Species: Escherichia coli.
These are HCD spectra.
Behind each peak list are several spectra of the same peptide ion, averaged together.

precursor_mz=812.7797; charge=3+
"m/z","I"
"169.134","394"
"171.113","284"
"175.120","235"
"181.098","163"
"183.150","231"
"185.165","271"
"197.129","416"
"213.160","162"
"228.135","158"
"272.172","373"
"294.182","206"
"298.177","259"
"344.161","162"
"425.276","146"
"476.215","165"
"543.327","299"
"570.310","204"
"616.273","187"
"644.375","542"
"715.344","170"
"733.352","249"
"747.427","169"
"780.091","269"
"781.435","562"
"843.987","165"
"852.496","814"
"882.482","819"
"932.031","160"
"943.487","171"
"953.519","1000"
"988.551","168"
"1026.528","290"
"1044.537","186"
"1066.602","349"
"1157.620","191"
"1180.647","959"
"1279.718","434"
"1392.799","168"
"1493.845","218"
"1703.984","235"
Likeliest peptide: VPTYNGTPITLVNLATHTSALPR
Reliability: 0.98
Mods: none
Molecular formula: C109H178N30O33
Share of listed intensity explained: 83%
Backbone bonds with an ion: 16 of 22
Protein's organism: Escherichia coli
Ion assignments: y(9) at 953.519, y(11) at 1180.647, y(8) at 882.482, y(16)++ at 852.496, y(7) at 781.435, y(6) at 644.375, y(12) at 1279.718, b(2) at 197.129, a(2) at 169.134, y(2) at 272.172, y(10) at 1066.602, y(5) at 543.327, internal LV-CO at 185.165, b(3) at 298.177, b(7) at 733.352, y(1) at 175.120, y(16) at 1703.984, y(14) at 1493.845, b(11) at 1157.620, b(10) at 1044.537, b(9) at 943.487, b(7)-H2O at 715.344, y(14)++ at 747.427, y(13) at 1392.799, y(19)++ at 988.551, internal PTYN at 476.215, y(16)-NH3++ at 843.987, internal LV at 213.160, internal NL at 228.135, internal PITL at 425.276